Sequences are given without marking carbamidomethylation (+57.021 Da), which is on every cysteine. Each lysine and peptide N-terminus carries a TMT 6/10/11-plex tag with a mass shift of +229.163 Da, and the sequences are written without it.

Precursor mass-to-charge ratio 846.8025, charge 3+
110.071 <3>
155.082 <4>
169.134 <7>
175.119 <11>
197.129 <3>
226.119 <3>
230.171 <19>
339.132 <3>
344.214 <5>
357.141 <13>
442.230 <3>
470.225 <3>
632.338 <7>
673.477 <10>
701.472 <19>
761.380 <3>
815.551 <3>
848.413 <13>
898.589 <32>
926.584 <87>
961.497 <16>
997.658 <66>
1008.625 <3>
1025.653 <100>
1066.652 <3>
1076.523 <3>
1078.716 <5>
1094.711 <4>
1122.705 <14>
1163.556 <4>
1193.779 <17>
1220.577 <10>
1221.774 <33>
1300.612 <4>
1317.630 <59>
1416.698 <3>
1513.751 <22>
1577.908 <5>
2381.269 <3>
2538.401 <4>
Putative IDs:
1. NKPQVPVPGSDISETQVER, 0.99
Error: +0.1 ppm
Share of listed intensity explained: 96%
Backbone bonds with an ion: 14 of 18
Order not shown by the fragments: P3-Q4, T15-E18
Interpreted peaks: 155.082 = PG internal, 169.134 = VP-CO internal, 175.119 = y1, 197.129 = VP internal, 226.119 = PQ internal, 230.171 = tag ion, 344.214 = b1, 357.141 = PGSD internal, 470.225 = PGSDI internal, 632.338 = y5, 673.477 = a2, 701.472 = b2, 761.380 = y6, 848.413 = y7, 898.589 = a4, 926.584 = b4, 961.497 = y8, 997.658 = a5, 1008.625 = b5-NH3, 1025.653 = b5, 1076.523 = y9, 1094.711 = a6, 1122.705 = b6, 1163.556 = y10, 1193.779 = a7, 1220.577 = y11, 1221.774 = b7, 1300.612 = y12-NH3, 1317.630 = y12, 1416.698 = y13, 1513.751 = y14, 1577.908 = b11, 2538.401 = precursor

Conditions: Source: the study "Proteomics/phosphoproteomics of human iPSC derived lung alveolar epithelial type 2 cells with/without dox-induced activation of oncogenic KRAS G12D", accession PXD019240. Sampled organism(s): Homo sapiens. Conditions of this sample: strain: iPSC line with NKX2-1 GFP and SFTPC tdTomato reporters; material: iPSC-derived alveolar epithelial type 2 cells; genotype: doxycycline-inducible KRAS G12D in AAVS1; extract: whole proteome; tmt mix: doxycycline vs vehicle. For digestion, trypsin was used. The peptides were measured on Q Exactive HF-X. Fragments with a clear isotope pattern were recalculated as singly charged ions.